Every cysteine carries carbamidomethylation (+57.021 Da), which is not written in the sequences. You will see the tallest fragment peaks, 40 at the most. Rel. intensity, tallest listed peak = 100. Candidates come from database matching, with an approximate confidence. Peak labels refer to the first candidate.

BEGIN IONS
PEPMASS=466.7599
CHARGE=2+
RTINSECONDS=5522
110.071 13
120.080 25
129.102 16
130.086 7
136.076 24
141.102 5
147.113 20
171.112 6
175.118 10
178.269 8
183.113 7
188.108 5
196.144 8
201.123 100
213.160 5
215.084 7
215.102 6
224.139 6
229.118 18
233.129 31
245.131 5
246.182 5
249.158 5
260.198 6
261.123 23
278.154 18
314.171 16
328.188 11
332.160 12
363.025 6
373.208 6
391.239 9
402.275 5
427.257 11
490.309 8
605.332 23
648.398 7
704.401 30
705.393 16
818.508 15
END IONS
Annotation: 147.113 (y1 +K), 278.154 (y2 +M), 391.239 (y3 +L), 490.309 (y4 +V), 605.332 (y5 +D), 704.401 (y6 +V), 229.118 (b2 +DL), 328.188 (b3 +V), 129.102 (y1-18), 130.086 (y1-17), 261.123 (y2-17), 201.123 (a2), 213.160 (internal LV), 215.102 (internal VD), 245.131 (internal LM), 314.171 (internal VDV), 427.257 (internal LVDV)
Ranking:
1. DLVDVLMK [confident, 99%]
Modified residues: none
Monoisotopic mass: 931.5049 Da
Precursor mass error: +0.4 ppm
Protein match: Actin-related protein 2/3 complex subunit 5 (g.11930, A0A1B6GNU7)
Residues: 102-109
Neutral mass: 931.505 Da

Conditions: Protease for the digest: trypsin. Data acquired on Orbitrap Fusion Lumos.